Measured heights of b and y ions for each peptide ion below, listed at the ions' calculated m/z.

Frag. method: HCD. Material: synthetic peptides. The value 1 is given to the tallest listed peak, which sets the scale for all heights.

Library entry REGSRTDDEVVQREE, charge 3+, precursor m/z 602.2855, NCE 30
148.060 0.04 y1 | 286.151 0.02 b2 | 293.656 0.07 b5 2+ | 330.669 0.01 y5 2+ | 344.180 0.02 b6 2+ | 401.694 0.78 b7 2+ | 433.204 0.04 y3 | 459.207 1.00 b8 2+ | 523.729 0.21 b9 2+ | 561.263 0.12 y4
573.263 0.16 b10 2+ | 622.797 0.19 b11 2+ | 660.331 0.16 y5 | 686.826 0.11 b12 2+ | 759.400 0.11 y6 | 824.874 0.05 y14 2+ | 888.442 0.33 y7 | 1003.469 0.20 y8 | 1219.544 0.02 y10

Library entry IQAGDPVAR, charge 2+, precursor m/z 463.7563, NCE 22
175.119 0.01 y1 | 221.642 0.01 y4 2+ | 242.150 0.51 b2 | 246.156 0.01 y2 | 313.187 0.09 b3 | 407.214 0.16 y8 2+ | 442.277 0.22 y4 | 485.235 0.03 b5 | 557.304 0.02 y5 | 614.326 0.17 y6
685.363 1.00 y7 | 813.421 0.04 y8

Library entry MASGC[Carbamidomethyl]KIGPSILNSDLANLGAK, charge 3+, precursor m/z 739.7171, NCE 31
147.113 0.13 y1 | 203.085 0.55 b2 | 218.150 0.05 y2 | 275.171 0.25 y3 | 290.117 0.11 b3 | 347.138 0.01 b4 | 388.255 0.17 y4 | 451.715 0.02 b9 2+ | 495.231 0.17 b10 2+ | 501.764 0.02 y10 2+
502.298 0.26 y5 | 507.169 0.07 b5 | 551.773 0.10 b11 2+ | 558.306 0.03 y11 2+ | 573.336 0.44 y6 | 608.315 0.03 b12 2+ | 635.264 0.09 b6 | 665.336 0.04 b13 2+ | 686.420 0.38 y7 | 706.891 0.04 y14 2+
708.852 0.03 b14 2+ | 735.402 0.03 y15 2+ | 748.348 0.22 b7 | 801.446 0.42 y8 | 805.370 0.11 b8 | 855.991 0.04 y17 2+ | 858.426 0.04 b17 2+ | 888.479 0.65 y9 | 936.006 0.04 y18 2+ | 964.517 0.07 y19 2+
989.454 0.25 b10 | 1000.501 0.10 b20 2+ | 1002.521 1.00 y10 | 1008.033 0.34 y20 2+ | 1043.552 0.15 y21 2+ | 1102.538 0.33 b11 | 1115.605 0.33 y11 | 1215.622 0.07 b12 | 1228.690 0.03 y12 | 1412.774 0.04 y14
1469.796 0.08 y15 | 1582.880 0.01 y16

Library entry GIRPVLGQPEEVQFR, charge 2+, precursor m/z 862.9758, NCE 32
171.113 0.08 b2 | 175.119 0.36 y1 | 322.187 0.06 y2 | 327.214 0.92 b3 | 411.253 0.02 b8 2+ | 450.246 0.05 y3 | 523.335 0.05 b5 | 524.301 0.03 b10 2+ | 549.314 0.34 y4 | 588.822 0.07 b11 2+
636.419 0.10 b6 | 638.356 0.04 b12 2+ | 678.357 0.22 y5 | 693.441 0.04 b7 | 699.872 0.19 y12 2+ | 775.920 0.02 b14 2+ | 777.923 0.06 y13 2+ | 807.400 0.02 y6 | 821.499 0.40 b8 | 834.465 0.04 y14 2+
904.452 0.45 y7 | 1032.511 0.05 y8 | 1047.595 0.21 b10 | 1089.532 0.29 y9 | 1176.637 0.38 b11 | 1202.616 0.21 y10 | 1275.706 0.16 b12 | 1301.685 0.04 y11 | 1398.738 1.00 y12 | 1403.764 0.11 b13
1550.833 0.12 b14

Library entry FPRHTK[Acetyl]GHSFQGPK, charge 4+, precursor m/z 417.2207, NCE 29
147.113 0.13 y1 | 244.166 0.16 y2 | 269.648 0.06 b4 2+ | 301.187 0.23 y3 | 320.172 0.08 b5 2+ | 335.179 0.12 b8 3+ | 364.190 0.02 b9 3+ | 400.706 0.07 y7 2+ | 413.212 0.30 b10 3+ | 429.246 0.18 y4
455.899 0.06 b11 3+ | 474.906 0.17 b12 3+ | 502.265 0.20 b8 2+ | 506.936 1.00 y13 3+ | 514.270 0.09 y9 2+ | 538.288 0.05 b4 | 545.781 0.19 b9 2+ | 564.793 0.08 y10 2+ | 576.314 0.12 y5 | 619.315 0.11 b10 2+
633.323 0.02 y11 2+ | 639.336 0.03 b5 | 663.346 0.18 y6 | 683.344 0.03 b11 2+ | 711.855 0.08 b12 2+ | 809.442 0.02 b6 | 857.426 0.08 y8 | 866.463 0.05 b7

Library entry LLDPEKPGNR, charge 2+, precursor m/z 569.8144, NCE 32
175.119 0.13 y1 | 227.175 0.25 b2 | 342.202 0.23 b3 | 399.217 0.63 y7 2+ | 443.236 0.51 y4 | 456.730 0.22 y8 2+ | 571.331 1.00 y5 | 700.374 0.06 y6 | 797.426 0.39 y7 | 912.453 0.11 y8

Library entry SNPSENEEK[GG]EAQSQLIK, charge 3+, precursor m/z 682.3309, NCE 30
147.113 0.19 y1 | 202.082 0.54 b2 | 260.197 0.14 y2 | 299.135 0.01 b3 | 373.281 0.10 y3 | 501.340 0.06 y4 | 565.241 0.02 b9 2+ | 579.828 0.08 y9 2+ | 588.372 0.31 y5 | 644.349 0.03 y10 2+
708.870 0.03 y11 2+ | 716.430 0.27 y6 | 765.892 0.07 y12 2+ | 787.467 0.40 y7 | 830.413 0.07 y13 2+ | 873.929 0.15 y14 2+ | 916.510 0.34 y8 | 922.455 1.00 y15 2+ | 1129.476 0.02 b9 | 1158.648 0.09 y9
1287.690 0.05 y10 | 1416.733 0.02 y11 | 1530.776 0.02 y12

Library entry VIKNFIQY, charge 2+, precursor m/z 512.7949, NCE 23
182.081 1.00 y1 | 213.160 0.18 b2 | 310.140 0.25 y2 | 422.258 0.26 b7 2+ | 715.450 0.30 b6 | 812.430 0.54 y6 | 843.509 0.33 b7

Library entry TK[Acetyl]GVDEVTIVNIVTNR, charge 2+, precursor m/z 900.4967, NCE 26
175.119 0.04 y1 | 272.160 0.74 b2 | 289.162 0.04 y2 | 329.182 0.43 b3 | 390.210 0.35 y3 | 428.250 0.36 b4 | 489.278 0.43 y4 | 543.277 0.17 b5 | 602.362 0.14 y5 | 672.320 0.18 b6
716.405 0.50 y6 | 771.388 0.20 b7 | 815.473 0.65 y7 | 872.436 0.07 b8 | 928.557 0.36 y8 | 985.520 0.08 b9 | 1029.605 1.00 y9 | 1128.674 0.36 y10 | 1198.631 0.03 b11 | 1257.716 0.22 y11
1311.715 0.07 b12 | 1372.743 0.62 y12 | 1471.812 0.09 y13 | 1511.832 0.03 b14 | 1528.833 0.64 y14

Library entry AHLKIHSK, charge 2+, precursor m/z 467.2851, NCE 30
147.113 0.11 y1 | 209.103 1.00 b2 | 234.145 0.23 y2 | 322.187 0.26 b3 | 350.716 0.04 b6 2+ | 371.204 0.20 y3 | 394.232 0.07 b7 2+ | 431.767 0.41 y7 2+ | 450.282 0.11 b4 | 484.288 0.12 y4
563.366 0.09 b5 | 612.383 0.27 y5 | 700.425 0.08 b6 | 725.467 0.64 y6 | 787.457 0.03 b7

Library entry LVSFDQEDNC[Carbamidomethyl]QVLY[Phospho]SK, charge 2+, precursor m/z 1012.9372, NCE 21
147.113 0.13 y1 | 213.160 0.13 b2 | 234.145 0.85 y2 | 300.192 0.11 b3 | 477.174 1.00 y3 | 562.287 0.24 b5 | 590.259 0.82 y4 | 689.327 0.26 y5 | 690.346 0.17 b6 | 789.811 0.07 y12 2+
817.386 0.05 y6 | 819.388 0.15 b7 | 863.345 0.26 y13 2+ | 906.861 0.89 y14 2+ | 934.415 0.18 b8 | 956.395 0.05 y15 2+ | 977.416 0.24 y7 | 1048.458 0.07 b9 | 1091.459 0.26 y8 | 1206.486 0.35 y9
1335.529 0.17 y10 | 1336.547 0.27 b11 | 1435.616 0.20 b12 | 1463.587 0.06 y11 | 1548.700 0.16 b13 | 1578.614 0.18 y12 | 1791.729 0.06 b14

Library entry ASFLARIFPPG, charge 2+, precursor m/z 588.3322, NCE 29
159.076 0.02 b2 | 173.092 0.17 y2 | 270.145 1.00 y3 | 306.145 0.03 b3 | 323.687 0.02 b6 2+ | 380.229 0.02 b7 2+ | 417.213 0.02 y4 | 419.229 0.01 b4 | 453.763 0.04 b8 2+ | 502.290 0.06 b9 2+
550.816 0.02 b10 2+ | 646.367 0.06 b6 | 686.398 0.03 y6 | 757.436 0.11 y7 | 759.451 0.11 b7 | 870.520 0.08 y8 | 906.520 0.76 b8 | 1017.588 0.04 y9

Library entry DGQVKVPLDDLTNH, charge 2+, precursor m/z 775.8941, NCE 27
156.077 0.71 y1 | 270.120 0.18 y2 | 301.114 0.47 b3 | 371.167 0.11 y3 | 400.183 0.36 b4 | 484.251 0.11 y4 | 528.278 0.11 b5 | 534.272 0.04 b10 2+ | 576.306 0.09 y10 2+ | 599.278 0.11 y5
625.841 0.09 y11 2+ | 627.346 0.75 b6 | 689.870 0.03 y12 2+ | 718.381 0.34 y13 2+ | 924.442 1.00 y8 | 952.510 0.05 b9 | 1023.511 0.31 y9 | 1067.537 0.08 b10 | 1151.605 0.16 y10 | 1250.674 0.07 y11
1281.668 0.05 b12 | 1395.711 0.06 b13

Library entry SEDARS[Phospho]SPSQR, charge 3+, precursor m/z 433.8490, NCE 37
175.119 1.00 y1 | 217.082 0.39 b2 | 244.135 0.10 y4 2+ | 303.178 0.15 y2 | 390.210 0.50 y3 | 484.719 0.46 y8 2+ | 487.262 0.63 y4 | 542.233 0.25 y9 2+ | 574.294 0.34 y5